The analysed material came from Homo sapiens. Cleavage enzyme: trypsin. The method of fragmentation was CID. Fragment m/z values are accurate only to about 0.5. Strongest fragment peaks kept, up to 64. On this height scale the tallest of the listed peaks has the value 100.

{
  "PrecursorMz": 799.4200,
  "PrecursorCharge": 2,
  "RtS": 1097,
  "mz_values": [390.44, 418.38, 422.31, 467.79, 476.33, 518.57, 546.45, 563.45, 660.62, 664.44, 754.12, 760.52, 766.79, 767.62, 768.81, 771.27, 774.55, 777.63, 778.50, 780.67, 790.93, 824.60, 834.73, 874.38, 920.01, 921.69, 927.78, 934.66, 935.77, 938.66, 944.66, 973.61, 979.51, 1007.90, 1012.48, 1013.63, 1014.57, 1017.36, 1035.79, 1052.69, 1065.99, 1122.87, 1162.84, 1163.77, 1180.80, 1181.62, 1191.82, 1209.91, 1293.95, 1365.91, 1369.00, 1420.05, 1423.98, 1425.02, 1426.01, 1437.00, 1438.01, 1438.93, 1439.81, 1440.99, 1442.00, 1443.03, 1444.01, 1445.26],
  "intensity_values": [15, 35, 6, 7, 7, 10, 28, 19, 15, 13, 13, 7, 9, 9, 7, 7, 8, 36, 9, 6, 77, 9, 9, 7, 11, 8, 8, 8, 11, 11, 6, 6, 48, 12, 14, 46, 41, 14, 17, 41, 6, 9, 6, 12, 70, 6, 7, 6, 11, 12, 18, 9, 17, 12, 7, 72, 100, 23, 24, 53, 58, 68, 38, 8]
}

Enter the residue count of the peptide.
The peptide is 11 residues long.

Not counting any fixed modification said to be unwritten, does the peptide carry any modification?
Yes, the peptide carries a TMTpro tag on the N-terminus and carbamidomethylation on C5.

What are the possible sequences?
(tmtpro)-LQNNC(cam)TSSITR [very strong]

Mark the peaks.
390.44 a1, 418.38 b1, 476.33 y4, 518.57 a2, 546.45 b2 or y5-NH3, 563.45 y5, 660.62 b3, 664.44 y6, 774.55 b4, 824.60 y7, 921.69 y8-NH3, 934.66 b5, 938.66 y8, 1035.79 b6, 1052.69 y9, 1122.87 b7, 1162.84 y10-H2O, 1163.77 y10-NH3, 1180.80 y10, 1181.62 y10 13C, 1191.82 b8-H2O, 1209.91 b8, 1423.98 b10, 1425.02 b10 13C

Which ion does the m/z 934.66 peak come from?
The ion at m/z 934.66 is b5, corresponding to the first 5 residues (LQNNC), charge 1+.

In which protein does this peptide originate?
Transmembrane protein 120A (TMEM120A, Q9BXJ8), residues 43 to 53.

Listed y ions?
y4, y5, y6, y7, y8, y9 and y10.